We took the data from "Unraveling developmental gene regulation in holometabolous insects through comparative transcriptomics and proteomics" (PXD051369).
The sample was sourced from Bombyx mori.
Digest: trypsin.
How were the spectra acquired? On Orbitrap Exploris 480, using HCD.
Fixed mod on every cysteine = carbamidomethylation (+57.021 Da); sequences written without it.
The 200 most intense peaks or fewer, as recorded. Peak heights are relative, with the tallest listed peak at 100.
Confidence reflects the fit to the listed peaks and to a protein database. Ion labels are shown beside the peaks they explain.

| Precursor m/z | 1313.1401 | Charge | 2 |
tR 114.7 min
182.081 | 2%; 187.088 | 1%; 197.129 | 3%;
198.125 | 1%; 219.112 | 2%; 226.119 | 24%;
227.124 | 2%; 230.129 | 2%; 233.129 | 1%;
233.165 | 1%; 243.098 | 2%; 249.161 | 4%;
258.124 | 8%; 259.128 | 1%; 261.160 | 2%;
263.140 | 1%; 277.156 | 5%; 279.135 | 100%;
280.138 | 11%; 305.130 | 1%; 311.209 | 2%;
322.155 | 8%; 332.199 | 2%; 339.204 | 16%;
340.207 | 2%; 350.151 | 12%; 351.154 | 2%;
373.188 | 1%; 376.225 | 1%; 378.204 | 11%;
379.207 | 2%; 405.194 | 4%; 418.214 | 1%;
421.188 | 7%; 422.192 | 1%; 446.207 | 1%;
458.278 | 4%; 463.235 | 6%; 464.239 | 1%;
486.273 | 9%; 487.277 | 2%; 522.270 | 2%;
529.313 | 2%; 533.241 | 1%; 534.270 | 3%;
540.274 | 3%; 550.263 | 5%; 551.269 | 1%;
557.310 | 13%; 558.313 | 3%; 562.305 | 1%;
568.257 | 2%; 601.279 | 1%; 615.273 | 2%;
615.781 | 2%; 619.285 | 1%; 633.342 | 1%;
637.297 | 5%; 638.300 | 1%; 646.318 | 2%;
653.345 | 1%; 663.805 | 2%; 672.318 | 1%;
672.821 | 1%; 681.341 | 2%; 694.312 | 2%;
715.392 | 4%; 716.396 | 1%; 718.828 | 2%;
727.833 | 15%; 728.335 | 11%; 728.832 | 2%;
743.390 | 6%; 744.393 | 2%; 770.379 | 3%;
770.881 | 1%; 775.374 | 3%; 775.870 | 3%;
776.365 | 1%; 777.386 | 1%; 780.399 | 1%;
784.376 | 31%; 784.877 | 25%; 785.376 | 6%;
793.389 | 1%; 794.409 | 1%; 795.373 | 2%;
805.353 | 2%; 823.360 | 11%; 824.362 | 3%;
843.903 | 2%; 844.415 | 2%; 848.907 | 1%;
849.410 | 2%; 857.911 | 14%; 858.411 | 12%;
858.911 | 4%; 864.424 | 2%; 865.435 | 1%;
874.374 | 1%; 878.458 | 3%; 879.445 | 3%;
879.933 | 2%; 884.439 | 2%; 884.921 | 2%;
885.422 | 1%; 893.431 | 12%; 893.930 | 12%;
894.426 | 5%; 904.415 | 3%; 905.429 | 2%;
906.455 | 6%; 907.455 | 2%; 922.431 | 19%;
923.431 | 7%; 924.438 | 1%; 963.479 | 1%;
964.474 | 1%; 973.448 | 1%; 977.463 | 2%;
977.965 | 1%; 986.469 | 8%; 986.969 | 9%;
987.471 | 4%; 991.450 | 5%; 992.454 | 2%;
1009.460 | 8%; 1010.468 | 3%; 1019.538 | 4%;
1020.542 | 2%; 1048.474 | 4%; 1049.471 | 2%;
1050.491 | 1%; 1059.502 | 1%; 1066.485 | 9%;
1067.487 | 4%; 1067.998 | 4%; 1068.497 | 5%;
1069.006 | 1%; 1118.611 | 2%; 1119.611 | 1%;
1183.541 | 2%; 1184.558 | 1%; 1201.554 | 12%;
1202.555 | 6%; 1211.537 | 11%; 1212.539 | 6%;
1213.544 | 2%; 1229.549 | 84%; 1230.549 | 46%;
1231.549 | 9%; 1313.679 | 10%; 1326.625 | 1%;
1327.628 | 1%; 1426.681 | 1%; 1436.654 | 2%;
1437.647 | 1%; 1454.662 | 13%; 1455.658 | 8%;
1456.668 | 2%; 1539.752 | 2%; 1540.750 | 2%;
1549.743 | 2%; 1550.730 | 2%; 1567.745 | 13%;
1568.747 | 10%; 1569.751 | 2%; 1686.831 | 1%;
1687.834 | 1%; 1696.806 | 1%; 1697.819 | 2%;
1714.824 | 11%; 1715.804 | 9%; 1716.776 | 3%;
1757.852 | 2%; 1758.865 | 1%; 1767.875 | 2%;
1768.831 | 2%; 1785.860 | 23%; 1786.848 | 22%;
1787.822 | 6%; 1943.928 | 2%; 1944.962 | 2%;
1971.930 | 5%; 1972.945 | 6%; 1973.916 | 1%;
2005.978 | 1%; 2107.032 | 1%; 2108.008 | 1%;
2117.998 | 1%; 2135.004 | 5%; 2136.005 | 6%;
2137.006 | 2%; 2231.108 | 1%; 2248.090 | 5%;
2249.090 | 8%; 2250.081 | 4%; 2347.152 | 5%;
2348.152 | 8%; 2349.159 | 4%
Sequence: none found